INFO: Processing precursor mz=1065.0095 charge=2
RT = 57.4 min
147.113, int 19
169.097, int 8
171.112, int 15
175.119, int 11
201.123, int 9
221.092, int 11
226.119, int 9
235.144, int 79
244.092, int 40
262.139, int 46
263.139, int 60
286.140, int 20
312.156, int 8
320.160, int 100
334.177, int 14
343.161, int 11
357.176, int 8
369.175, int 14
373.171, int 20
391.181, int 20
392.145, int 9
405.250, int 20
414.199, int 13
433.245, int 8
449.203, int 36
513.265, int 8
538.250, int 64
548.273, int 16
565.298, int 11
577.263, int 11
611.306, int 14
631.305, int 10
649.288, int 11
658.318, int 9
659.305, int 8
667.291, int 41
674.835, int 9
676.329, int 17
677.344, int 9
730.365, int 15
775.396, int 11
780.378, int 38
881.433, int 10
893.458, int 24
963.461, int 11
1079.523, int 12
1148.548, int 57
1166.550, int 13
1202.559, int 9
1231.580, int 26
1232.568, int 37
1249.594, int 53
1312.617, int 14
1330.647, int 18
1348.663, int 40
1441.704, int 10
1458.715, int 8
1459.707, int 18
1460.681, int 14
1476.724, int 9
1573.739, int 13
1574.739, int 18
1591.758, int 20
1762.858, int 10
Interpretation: no peptide assigned

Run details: The sample was sourced from Phaeodactylum tricornutum. The sample: material: cells. Enzyme used for proteolysis: trypsin. Acquired on Q Exactive Plus.